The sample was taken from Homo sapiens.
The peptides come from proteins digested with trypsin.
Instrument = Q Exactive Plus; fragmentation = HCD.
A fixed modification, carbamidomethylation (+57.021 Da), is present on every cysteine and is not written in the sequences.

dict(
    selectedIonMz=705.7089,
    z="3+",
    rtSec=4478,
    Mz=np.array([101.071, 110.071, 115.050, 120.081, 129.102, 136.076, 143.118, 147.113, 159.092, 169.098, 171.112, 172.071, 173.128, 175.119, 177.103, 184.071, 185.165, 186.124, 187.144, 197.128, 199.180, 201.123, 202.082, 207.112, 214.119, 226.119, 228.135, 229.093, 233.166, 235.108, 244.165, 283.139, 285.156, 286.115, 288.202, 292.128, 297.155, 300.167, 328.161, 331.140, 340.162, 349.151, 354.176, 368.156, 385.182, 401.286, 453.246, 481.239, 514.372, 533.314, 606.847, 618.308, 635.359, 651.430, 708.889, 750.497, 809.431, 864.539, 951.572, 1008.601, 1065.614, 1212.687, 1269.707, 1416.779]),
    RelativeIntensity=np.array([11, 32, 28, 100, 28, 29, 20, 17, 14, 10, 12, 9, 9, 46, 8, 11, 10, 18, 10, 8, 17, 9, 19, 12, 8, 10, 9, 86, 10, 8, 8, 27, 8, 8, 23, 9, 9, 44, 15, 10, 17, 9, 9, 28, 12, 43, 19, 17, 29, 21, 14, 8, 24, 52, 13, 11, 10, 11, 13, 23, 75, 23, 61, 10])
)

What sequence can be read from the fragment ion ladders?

Converting the precursor at m/z 705.7089 (3+) to neutral mass gives 2114.105 Da.

In the y series, reading runs from the C-terminus and begins at water plus a proton (19.018):
y1 175.119: +156.101 = R
y2 288.202: +113.083 = L/I
y3 401.286: +113.084 = L/I
y4 514.372: +113.086 = L/I
y5 651.430: +137.058 = H
y6 750.497: +99.067 = V
y7 864.539: +114.042 = N
y8 951.572: +87.033 = S
y9 1008.601: +57.029 = G
y10 1065.614: +57.013 = G
y11 1212.687: +147.073 = F
y12 1269.707: +57.020 = G
y13 1416.779: +147.072 = F
From the end of the y ladder to the whole peptide (MH+): 698.33 = an unresolved gap

The b series goes from the N-terminus, and its starting value is a proton (1.007):
b ion 115.050: +114.043 = a gap consistent with N, or G + G
b ion 229.093: +114.043 = N
b ion 328.161: +99.068 = V
b ion 385.182: +57.021 = G

Joining the ladders at b 385.182 and y 1416.779: 314.16 = a gap consistent with K + W

The steps fix <gap 114.043>NVG<gap 314.16>FGFGGSNVHLLLR, where a mass stands for residues that they leave open. L stands for leucine or isoleucine, which have the same mass.

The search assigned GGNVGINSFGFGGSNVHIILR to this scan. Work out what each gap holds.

GG weighs 114.043, for the gap of 114.043.
INS weighs 314.159, for the gap of 314.16.
The peptide's calculated mass is 2114.102 Da.

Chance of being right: 99%
Matched peaks:
  175.119 y1
  288.202 y2
  401.286 y3
  514.372 y4
  651.430 y5
  750.497 y6
  864.539 y7
  951.572 y8
  1008.601 y9
  1065.614 y10
  533.314 y10²⁺
  1212.687 y11
  606.847 y11²⁺
  1269.707 y12
  635.359 y12²⁺
  1416.779 y13
  708.889 y13²⁺
  809.431 y15²⁺
  115.050 b2
  229.093 b3
  328.161 b4
  385.182 b5
  368.156 b5-NH3
  481.239 b6-NH3
  300.167 a4
  143.118 GI-CO internal
  171.112 GI internal
  172.071 GN internal
  184.071 NS-H2O internal
  186.124 NV-CO internal
  202.082 NS internal
  207.112 SF-CO internal
  214.119 NV internal
  228.135 IN internal
  235.108 SF internal
  285.156 GIN internal
  292.128 SFG internal
  331.140 NSF-H2O internal
  349.151 NSF internal
  110.071 immonium H
  120.081 immonium F